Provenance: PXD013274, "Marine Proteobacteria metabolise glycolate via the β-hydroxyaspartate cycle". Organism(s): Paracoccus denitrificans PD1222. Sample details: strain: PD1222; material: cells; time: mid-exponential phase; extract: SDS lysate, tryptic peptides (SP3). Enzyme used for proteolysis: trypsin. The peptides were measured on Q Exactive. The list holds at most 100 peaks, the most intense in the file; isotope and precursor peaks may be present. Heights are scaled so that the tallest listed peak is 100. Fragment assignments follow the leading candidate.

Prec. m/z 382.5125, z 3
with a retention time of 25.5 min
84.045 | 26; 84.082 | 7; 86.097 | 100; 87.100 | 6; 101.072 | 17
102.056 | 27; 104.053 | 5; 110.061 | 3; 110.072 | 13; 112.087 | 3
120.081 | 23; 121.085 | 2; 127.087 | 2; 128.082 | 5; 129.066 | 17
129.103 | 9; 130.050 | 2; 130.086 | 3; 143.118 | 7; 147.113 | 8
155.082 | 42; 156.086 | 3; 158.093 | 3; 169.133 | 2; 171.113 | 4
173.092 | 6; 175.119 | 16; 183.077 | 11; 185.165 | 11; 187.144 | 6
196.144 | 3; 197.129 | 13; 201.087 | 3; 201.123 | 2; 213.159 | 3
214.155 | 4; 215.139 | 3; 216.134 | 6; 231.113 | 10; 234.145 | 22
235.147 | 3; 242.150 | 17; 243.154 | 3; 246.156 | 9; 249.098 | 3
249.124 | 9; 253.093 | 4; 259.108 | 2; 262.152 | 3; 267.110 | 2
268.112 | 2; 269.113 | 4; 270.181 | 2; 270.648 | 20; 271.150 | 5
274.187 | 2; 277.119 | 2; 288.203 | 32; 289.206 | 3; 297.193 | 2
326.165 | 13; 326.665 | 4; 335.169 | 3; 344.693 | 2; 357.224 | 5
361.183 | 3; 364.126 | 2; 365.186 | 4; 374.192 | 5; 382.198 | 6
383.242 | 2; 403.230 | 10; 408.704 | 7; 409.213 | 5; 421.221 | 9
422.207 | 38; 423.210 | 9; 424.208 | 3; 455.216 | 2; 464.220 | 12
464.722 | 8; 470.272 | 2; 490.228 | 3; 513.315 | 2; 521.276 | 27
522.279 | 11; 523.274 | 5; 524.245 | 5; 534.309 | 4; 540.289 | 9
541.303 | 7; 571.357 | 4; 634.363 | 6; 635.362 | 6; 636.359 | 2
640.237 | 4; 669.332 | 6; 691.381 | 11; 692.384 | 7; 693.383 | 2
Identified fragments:
- 84.045: immonium E-18
- 86.097: immonium L/I
- 87.100: immonium L/I iso1
- 102.056: a(1)
- 110.072: immonium H
- 112.087: immonium R-17
- 120.081: immonium F
- 121.085: immonium F iso1
- 158.093: y(1)-17
- 173.092: a(2)
- 175.119: y(1)
- 183.077: b(2)-18
- 201.087: b(2)
- 270.648: y(4)(2+)
- 271.150: y(4)(2+) iso1
- 288.203: y(2)
- 289.206: y(2) iso1
- 326.165: y(5)-18(2+)
- 326.665: y(5)-18(2+) iso1
- 335.169: y(5)(2+)
- 403.230: y(3)
- 408.704: y(6)(2+)
- 464.220: y(7)-18(2+)
- 464.722: y(7)-18(2+) iso1
- 522.279: y(4)-18
- 540.289: y(4)
- 669.332: y(5)
Candidate peptides: {"EAEFEHDLR": "99%"}
Modifications: none
Formula: C49H72N14O18
Calculated monoisotopic mass: 1144.5149 Da
Error: +0.7 ppm
Bond coverage: 7 of 8
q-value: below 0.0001
Protein: Putative peptidyl-prolyl cis-trans isomerase (Pden_2133, A1B3Y1)
Species: Paracoccus denitrificans
Neutral mass: 1144.516 Da
Stretches of unproven order: E1-A2
Another precursor seems to contribute: AGLVGMSK, 2+, precursor 381.71. Ions: b(2) 129.066, y(1) 147.113, y(2) 234.145, b(3) 242.150, y(3) 365.186, y(4) 422.207, y(5) 521.276, y(6) 634.363, y(7) 691.381